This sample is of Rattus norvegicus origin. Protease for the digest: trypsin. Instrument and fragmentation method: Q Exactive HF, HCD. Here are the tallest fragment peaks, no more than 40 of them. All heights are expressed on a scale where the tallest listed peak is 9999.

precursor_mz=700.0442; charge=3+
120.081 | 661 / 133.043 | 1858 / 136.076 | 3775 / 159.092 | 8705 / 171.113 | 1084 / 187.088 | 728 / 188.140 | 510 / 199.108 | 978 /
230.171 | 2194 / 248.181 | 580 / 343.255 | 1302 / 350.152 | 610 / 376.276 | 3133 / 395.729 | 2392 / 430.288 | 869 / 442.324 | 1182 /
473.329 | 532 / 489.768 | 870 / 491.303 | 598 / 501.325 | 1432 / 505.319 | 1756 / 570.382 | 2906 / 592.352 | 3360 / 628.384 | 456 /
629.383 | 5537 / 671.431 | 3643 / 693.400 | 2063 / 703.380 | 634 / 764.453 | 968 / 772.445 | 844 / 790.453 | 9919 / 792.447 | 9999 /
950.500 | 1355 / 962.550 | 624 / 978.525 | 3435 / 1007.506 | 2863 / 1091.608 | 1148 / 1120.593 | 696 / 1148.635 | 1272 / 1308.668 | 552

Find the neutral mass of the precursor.
2097.111 Da, found by subtracting 1.00728 from the m/z and multiplying the difference by 3.

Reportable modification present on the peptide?
Yes: a TMT 6/10/11-plex tag on the N-terminus, carbamidomethylation on C9 and a TMT 6/10/11-plex tag on K14.

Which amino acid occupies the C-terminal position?
Residue: lysine (K).

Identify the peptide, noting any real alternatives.
[+229.1629]-SIAQYWLGC[+57.0215]PTSEK[+229.1629] - very strong

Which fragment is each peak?
immonium C(cam) 133.043
immonium Y 136.076
immonium W 159.092
internal LG 171.113
internal PT 199.108
intact tag 230.171
internal YW 350.152
y1 376.276
y5^2 395.729
b2 430.288
a3 473.329
b3 501.325
y2 505.319
y3 592.352
b4 629.383
y4 693.400
a5 764.453
y5-18 772.445
y5 790.453
b5 792.447
b6 978.525
y7 1007.506
b7 1091.608
y8 1120.593
b8 1148.635
b9 1308.668